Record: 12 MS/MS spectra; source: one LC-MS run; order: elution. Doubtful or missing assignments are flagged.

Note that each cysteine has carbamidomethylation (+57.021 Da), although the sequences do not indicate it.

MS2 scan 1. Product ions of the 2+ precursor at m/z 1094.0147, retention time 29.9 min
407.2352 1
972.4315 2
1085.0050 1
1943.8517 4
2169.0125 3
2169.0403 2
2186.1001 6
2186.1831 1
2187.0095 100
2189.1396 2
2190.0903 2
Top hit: LMEEHFNESYAETAKYPK
Estimated probability: 0.60
Precursor neutral mass: 2186.015 Da
Annotated peaks: {"407.2352": "y3", "1943.8517": "b16", "972.4315": "b16^2", "1085.0050": "parent-H2O^2", "2187.0095": "parent"}

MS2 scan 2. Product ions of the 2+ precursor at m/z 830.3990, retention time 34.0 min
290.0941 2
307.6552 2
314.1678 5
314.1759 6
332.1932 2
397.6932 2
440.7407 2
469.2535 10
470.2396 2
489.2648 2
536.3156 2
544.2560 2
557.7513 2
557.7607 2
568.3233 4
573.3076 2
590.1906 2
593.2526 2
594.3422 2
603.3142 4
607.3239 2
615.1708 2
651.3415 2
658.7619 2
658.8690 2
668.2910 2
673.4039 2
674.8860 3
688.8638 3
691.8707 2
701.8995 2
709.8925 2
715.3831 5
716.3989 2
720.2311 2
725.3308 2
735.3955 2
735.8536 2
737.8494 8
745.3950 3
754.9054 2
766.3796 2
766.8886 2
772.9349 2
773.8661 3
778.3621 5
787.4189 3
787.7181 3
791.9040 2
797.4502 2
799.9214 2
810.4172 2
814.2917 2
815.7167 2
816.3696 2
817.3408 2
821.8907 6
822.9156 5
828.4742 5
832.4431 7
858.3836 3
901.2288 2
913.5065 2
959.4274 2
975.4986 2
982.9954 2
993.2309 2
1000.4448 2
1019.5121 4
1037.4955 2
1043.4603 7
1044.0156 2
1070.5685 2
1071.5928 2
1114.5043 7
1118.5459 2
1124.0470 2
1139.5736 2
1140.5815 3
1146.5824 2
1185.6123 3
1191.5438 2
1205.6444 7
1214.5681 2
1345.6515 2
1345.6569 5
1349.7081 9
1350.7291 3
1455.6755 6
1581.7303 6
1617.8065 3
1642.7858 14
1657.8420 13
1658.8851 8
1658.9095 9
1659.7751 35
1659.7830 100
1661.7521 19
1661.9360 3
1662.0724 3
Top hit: NAECDELLFVHQGK
Estimated probability: 0.90
Intensity explained: 33% | Backbone bonds with an ion: 9 of 13 | Precursor neutral mass: 1658.783 Da
Annotated peaks: {"332.1932": "y3", "469.2535": "y4", "568.3233": "y5", "715.3831": "y6", "828.4742": "y7", "1185.6123": "y10", "1345.6569": "y11", "737.8494": "y12^2", "590.1906": "b5", "1191.5438": "b10", "814.2917": "b7-H2O", "821.8907": "parent-NH3^2", "1659.7830": "parent"}

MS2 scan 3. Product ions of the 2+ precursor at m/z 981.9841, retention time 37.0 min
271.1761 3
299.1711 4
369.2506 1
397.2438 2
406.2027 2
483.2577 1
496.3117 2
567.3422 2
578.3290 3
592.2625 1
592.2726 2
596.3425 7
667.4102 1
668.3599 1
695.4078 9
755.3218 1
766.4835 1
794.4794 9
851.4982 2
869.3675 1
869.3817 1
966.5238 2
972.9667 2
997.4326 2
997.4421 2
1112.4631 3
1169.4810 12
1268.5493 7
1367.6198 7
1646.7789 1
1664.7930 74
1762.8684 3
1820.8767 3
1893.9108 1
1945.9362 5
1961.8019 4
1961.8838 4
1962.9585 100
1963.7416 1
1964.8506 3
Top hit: AAGVPSIVVGDQNYGEGSSR
Estimated probability: 0.99
Intensity explained: 90% | Backbone bonds with an ion: 12 of 19 | Precursor neutral mass: 1961.954 Da
Annotated peaks: {"406.2027": "y4", "592.2726": "y6", "755.3218": "y7", "869.3817": "y8", "997.4326": "y9", "1112.4631": "y10", "1169.4810": "y11", "1268.5493": "y12", "1367.6198": "y13", "1664.7930": "y16", "1820.8767": "y18", "299.1711": "b4", "483.2577": "b6", "596.3425": "b7", "695.4078": "b8", "794.4794": "b9", "851.4982": "b10", "966.5238": "b11", "1646.7789": "y16-H2O", "578.3290": "b7-H2O", "271.1761": "a4", "667.4102": "a8", "766.4835": "a9", "972.9667": "parent-H2O^2", "1962.9585": "parent", "369.2506": "internal IVVG", "397.2438": "internal VPSI", "496.3117": "internal PSIVV"}

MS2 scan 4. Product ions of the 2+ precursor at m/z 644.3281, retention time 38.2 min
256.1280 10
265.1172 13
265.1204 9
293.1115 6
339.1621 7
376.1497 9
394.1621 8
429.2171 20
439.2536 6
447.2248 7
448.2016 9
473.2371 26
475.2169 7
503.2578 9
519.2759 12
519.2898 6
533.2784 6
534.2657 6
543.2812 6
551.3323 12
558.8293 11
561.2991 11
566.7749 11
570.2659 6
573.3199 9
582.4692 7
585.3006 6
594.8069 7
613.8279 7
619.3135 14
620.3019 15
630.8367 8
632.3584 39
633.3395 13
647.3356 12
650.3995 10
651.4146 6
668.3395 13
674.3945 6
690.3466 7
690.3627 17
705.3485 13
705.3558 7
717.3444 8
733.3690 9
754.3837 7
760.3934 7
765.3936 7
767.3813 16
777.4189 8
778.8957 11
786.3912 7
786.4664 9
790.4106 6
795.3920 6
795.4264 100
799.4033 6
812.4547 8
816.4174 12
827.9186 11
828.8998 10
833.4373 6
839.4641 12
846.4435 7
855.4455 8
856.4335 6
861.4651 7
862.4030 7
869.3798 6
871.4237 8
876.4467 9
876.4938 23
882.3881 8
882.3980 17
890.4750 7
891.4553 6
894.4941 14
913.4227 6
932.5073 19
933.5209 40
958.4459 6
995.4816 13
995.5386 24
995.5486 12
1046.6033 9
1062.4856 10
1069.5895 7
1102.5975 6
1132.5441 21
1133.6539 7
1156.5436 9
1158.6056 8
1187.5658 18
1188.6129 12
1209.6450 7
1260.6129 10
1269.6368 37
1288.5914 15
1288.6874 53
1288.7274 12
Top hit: EYTVYIDGISK
Estimated probability: 0.99
Intensity explained: 22% | Backbone bonds with an ion: 6 of 10 | Precursor neutral mass: 1286.642 Da
Annotated peaks: {"519.2759": "y5", "632.3584": "y6", "795.4264": "y7", "894.4941": "y8", "995.5386": "y9", "1158.6056": "y10", "293.1115": "b2", "394.1621": "b3", "777.4189": "y7-H2O", "876.4938": "y8-H2O", "376.1497": "b3-H2O", "475.2169": "b4-H2O", "265.1172": "a2"}

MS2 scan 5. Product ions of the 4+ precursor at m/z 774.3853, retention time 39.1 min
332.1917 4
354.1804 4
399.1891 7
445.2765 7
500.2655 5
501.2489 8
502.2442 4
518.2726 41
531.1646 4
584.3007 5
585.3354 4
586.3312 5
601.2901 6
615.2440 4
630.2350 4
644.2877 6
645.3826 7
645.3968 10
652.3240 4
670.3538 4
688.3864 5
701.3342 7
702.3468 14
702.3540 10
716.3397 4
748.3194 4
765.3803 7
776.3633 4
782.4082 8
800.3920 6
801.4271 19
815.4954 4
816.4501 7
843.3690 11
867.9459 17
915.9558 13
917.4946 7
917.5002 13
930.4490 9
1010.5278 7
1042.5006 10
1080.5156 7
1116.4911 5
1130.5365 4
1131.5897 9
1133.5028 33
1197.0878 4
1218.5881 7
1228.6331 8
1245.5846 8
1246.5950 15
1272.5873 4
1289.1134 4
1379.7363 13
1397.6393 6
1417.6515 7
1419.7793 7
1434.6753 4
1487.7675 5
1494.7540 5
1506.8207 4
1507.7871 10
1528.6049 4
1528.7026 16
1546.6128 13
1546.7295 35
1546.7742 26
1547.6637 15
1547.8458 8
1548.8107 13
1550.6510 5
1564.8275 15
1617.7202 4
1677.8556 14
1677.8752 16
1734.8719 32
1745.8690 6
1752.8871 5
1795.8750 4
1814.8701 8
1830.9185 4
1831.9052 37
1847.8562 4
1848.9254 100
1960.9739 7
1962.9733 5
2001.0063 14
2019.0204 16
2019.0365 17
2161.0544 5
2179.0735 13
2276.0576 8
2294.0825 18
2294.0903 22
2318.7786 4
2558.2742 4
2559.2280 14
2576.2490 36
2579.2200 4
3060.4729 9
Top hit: NKFQPSVDCGINGNGSGFREDAVTVLNAK
Estimated probability: 0.99
Intensity explained: 51% | Backbone bonds with an ion: 16 of 28 | Precursor neutral mass: 3093.512 Da
Annotated peaks: {"332.1917": "y3", "445.2765": "y4", "645.3968": "y6", "815.4954": "y8", "1419.7793": "y13", "1506.8207": "y14", "782.4082": "y15^2", "1677.8556": "y16", "1734.8719": "y17", "867.9459": "y17^2", "1848.9254": "y18", "2019.0204": "y20", "2179.0735": "y21", "2294.0825": "y22", "765.3803": "y22^3", "1197.0878": "y23^2", "1289.1134": "y25^2", "518.2726": "b4", "702.3540": "b6", "801.4271": "b7", "1133.5028": "b10", "1246.5950": "b11", "1417.6515": "b13", "1546.7742": "y15-NH3", "1830.9185": "y18-H2O", "1831.9052": "y18-NH3", "915.9558": "y18-H2O^2", "2001.0063": "y20-H2O", "2161.0544": "y21-H2O", "2276.0576": "y22-H2O", "2559.2280": "y25-H2O", "500.2655": "b4-H2O", "501.2489": "b4-NH3", "1116.4911": "b10-NH3", "1218.5881": "a11", "399.1891": "internal PSVD"}

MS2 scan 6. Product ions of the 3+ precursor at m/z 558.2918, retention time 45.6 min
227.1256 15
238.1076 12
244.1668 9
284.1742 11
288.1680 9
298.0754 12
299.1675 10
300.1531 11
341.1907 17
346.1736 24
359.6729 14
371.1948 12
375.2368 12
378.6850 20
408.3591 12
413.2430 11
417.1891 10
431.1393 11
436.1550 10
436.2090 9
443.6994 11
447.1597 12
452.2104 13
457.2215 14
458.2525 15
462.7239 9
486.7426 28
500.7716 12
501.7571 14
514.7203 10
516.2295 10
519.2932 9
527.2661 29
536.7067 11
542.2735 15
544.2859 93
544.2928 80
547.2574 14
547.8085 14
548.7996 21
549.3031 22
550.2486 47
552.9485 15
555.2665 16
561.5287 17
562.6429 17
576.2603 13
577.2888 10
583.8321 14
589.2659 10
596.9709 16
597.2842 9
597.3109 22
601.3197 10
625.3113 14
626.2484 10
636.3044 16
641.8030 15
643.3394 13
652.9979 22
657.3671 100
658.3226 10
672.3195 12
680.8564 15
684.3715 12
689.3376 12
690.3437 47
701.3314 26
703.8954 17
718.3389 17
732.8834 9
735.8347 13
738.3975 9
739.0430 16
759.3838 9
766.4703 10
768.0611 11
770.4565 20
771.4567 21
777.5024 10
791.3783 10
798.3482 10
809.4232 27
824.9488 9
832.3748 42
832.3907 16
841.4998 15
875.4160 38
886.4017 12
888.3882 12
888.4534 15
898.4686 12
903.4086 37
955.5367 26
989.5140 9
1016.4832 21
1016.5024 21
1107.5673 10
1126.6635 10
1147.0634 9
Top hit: MFRDPANALLPNWK
Estimated probability: 0.90
Intensity explained: 33% | Backbone bonds with an ion: 6 of 13 | Precursor neutral mass: 1671.854 Da
Annotated peaks: {"544.2859": "y4", "657.3671": "y5", "770.4565": "y6", "841.4998": "y7", "955.5367": "y8", "550.2486": "b4", "718.3389": "b6", "359.6729": "b6^2", "832.3748": "b7", "903.4086": "b8", "452.2104": "b8^2", "1016.5024": "b9", "527.2661": "y4-NH3", "886.4017": "b8-NH3", "443.6994": "b8-NH3^2", "690.3437": "a6", "875.4160": "a8"}

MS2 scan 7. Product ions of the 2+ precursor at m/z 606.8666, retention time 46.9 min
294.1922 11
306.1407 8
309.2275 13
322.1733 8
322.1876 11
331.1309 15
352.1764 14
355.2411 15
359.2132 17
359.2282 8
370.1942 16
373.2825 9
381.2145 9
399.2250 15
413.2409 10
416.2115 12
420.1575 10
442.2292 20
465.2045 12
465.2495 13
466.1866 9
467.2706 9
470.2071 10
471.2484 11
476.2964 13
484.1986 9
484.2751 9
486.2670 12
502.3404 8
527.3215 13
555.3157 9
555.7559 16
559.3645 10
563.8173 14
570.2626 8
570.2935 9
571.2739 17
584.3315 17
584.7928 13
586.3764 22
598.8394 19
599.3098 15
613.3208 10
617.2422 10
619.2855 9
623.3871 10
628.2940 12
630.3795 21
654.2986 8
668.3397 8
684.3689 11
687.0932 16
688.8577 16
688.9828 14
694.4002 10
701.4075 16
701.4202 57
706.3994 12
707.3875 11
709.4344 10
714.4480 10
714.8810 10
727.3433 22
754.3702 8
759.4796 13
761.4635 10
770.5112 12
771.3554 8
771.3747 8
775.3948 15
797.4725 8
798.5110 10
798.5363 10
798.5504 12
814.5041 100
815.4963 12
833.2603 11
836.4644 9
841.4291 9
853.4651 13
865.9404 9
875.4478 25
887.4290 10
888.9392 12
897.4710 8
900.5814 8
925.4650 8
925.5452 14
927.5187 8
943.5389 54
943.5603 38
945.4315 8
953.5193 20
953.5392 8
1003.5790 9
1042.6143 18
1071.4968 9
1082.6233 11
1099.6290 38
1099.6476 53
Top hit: IGVELAEQIIK
Estimated probability: 0.99
Intensity explained: 27% | Backbone bonds with an ion: 8 of 10 | Precursor neutral mass: 1211.719 Da
Annotated peaks: {"373.2825": "y3", "630.3795": "y5", "701.4202": "y6", "814.5041": "y7", "943.5389": "y8", "1042.6143": "y9", "1099.6290": "y10", "399.2250": "b4", "953.5392": "b9", "797.4725": "y7-NH3", "925.5452": "y8-H2O", "1082.6233": "y10-NH3", "381.2145": "b4-H2O", "413.2409": "internal VELA", "442.2292": "internal LAEQ", "484.2751": "internal EQII"}

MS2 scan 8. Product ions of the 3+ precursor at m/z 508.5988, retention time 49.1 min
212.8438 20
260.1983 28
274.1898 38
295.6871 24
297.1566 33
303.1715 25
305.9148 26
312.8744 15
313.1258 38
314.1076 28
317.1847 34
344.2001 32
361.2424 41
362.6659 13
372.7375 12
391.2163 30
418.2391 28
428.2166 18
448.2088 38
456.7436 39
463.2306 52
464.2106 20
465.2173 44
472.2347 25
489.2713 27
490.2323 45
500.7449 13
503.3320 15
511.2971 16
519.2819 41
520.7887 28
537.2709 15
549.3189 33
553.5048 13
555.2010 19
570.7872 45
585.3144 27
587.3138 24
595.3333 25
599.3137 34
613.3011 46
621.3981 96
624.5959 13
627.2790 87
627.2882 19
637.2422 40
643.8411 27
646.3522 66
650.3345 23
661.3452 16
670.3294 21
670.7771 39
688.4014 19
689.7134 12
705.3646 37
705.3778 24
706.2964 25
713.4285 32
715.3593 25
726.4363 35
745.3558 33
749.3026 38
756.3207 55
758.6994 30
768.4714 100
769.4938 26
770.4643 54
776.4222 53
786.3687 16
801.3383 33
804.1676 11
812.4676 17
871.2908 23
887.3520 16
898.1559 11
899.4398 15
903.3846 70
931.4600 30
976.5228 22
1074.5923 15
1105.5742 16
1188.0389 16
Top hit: KGDYYEFLFLTK
Estimated probability: 0.90
Intensity explained: 19% | Backbone bonds with an ion: 5 of 11 | Precursor neutral mass: 1522.775 Da
Annotated peaks: {"361.2424": "y3", "621.3981": "y5", "768.4714": "y6", "464.2106": "b4", "627.2790": "b5", "756.3207": "b6", "903.3846": "b7"}

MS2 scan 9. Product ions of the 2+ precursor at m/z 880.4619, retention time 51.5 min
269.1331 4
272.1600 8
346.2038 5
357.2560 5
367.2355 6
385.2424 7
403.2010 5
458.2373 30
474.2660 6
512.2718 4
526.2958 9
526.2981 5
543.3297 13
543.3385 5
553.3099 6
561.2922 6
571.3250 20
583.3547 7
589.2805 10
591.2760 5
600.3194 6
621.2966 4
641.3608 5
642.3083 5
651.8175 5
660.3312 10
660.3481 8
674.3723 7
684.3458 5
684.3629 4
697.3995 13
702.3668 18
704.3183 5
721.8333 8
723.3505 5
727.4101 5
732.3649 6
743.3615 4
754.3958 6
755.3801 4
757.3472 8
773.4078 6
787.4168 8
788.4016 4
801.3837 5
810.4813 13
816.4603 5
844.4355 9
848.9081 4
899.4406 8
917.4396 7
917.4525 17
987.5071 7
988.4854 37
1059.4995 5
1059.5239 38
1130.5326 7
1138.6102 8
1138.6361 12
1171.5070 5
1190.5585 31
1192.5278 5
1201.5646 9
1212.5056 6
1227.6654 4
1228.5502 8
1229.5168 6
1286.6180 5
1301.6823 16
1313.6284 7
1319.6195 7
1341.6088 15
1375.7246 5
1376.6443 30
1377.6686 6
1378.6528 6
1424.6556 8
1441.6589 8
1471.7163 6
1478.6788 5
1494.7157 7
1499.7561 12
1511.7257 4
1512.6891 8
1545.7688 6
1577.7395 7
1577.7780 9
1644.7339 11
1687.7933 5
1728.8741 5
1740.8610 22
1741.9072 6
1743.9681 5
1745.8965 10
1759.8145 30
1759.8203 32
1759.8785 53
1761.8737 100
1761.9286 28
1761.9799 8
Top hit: IGTLWMAAQQWQQAK
Estimated probability: 0.90
Intensity explained: 15% | Backbone bonds with an ion: 10 of 14 | Precursor neutral mass: 1758.909 Da
Annotated peaks: {"346.2038": "y3", "474.2660": "y4", "660.3481": "y5", "788.4016": "y6", "987.5071": "y8", "272.1600": "b3", "385.2424": "b4", "571.3250": "b5", "702.3668": "b6", "773.4078": "b7", "844.4355": "b8", "1286.6180": "b11", "899.4406": "y7-NH3", "1471.7163": "y12-NH3", "367.2355": "b4-H2O", "553.3099": "b5-H2O", "684.3458": "b6-H2O", "755.3801": "b7-H2O", "543.3297": "a5", "674.3723": "a6"}

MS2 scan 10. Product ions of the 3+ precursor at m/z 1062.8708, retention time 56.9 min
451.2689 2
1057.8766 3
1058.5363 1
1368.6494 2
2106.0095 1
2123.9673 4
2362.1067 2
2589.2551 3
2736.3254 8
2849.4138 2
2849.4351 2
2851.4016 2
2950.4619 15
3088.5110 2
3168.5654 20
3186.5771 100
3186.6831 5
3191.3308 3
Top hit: VHTLFNISEVCDILQENGELTENEVKR
Estimated probability: 0.60
Precursor neutral mass: 3185.591 Da
Annotated peaks: {"2589.2551": "y22", "2736.3254": "y23", "2849.4138": "y24", "2950.4619": "y25", "451.2689": "b4", "3186.5771": "parent"}

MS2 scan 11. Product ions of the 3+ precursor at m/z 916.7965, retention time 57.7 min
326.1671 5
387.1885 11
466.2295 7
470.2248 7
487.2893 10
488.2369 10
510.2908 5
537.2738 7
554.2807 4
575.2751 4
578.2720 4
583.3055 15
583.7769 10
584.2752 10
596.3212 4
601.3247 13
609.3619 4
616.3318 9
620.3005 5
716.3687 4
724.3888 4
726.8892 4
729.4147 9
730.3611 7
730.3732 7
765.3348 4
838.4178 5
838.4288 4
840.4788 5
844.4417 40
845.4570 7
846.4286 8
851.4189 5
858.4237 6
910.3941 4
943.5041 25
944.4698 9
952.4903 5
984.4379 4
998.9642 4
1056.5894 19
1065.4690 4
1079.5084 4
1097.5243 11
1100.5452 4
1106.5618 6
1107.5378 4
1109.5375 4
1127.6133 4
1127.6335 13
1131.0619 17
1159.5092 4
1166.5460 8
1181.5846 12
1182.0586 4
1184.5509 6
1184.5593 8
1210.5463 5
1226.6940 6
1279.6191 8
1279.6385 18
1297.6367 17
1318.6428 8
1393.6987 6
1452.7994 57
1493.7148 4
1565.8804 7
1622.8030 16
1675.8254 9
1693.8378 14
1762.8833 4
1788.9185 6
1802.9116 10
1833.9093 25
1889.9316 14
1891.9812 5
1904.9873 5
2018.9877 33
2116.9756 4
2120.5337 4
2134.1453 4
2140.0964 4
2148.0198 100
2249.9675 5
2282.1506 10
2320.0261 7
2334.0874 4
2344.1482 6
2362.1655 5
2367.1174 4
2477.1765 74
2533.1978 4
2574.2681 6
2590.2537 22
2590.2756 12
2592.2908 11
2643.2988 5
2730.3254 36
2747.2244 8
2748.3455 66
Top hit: SALDTIEESEEIIADGSDKDLADLAK
Estimated probability: 0.90
Intensity explained: 39% | Backbone bonds with an ion: 10 of 25 | Precursor neutral mass: 2747.368 Da
Annotated peaks: {"1318.6428": "y13", "716.3687": "y14^2", "1802.9116": "y17", "1889.9316": "y18", "2018.9877": "y19", "2148.0198": "y20", "1131.0619": "y21^2", "2362.1655": "y22", "1181.5846": "y22^2", "2477.1765": "y23", "2590.2537": "y24", "387.1885": "b4", "488.2369": "b5", "601.3247": "b6", "730.3611": "b7", "2344.1482": "y22-H2O", "2643.2988": "y25-H2O", "470.2248": "b5-H2O", "583.3055": "b6-H2O", "1107.5378": "b21-H2O^2", "2748.3455": "parent"}

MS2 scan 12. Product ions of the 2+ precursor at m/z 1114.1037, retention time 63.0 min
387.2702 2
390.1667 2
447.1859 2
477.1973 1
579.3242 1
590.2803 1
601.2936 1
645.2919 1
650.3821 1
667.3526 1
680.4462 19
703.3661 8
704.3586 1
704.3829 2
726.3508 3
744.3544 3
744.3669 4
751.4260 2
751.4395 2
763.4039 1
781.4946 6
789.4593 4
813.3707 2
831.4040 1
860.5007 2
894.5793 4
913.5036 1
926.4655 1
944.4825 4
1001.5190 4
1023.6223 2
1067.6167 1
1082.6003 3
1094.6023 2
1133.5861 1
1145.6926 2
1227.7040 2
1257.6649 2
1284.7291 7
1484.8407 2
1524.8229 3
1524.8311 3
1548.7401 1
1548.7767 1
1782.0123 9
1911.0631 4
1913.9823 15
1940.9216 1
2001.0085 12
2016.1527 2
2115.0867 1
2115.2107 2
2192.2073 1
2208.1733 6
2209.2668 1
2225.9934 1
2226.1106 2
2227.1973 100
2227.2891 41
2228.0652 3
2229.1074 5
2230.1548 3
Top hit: LISPYEPLGYSFAPLYIAGR
Estimated probability: 0.90
Intensity explained: 16% | Backbone bonds with an ion: 9 of 19 | Precursor neutral mass: 2226.193 Da
Annotated peaks: {"579.3242": "y5", "789.4593": "y7", "860.5007": "y8", "1094.6023": "y10", "1257.6649": "y11", "1524.8229": "y14", "1913.9823": "y17", "2001.0085": "y18", "703.3661": "b6", "913.5036": "b8", "1133.5861": "b10"}

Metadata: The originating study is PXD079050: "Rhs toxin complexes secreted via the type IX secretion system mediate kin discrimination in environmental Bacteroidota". The sample was taken from Chryseobacterium nematophagum. The sample: material: culture supernatant (secreted proteins); time: overnight culture; extract: TCA precipitation. Enzyme: trypsin. Source instrument: timsTOF HT.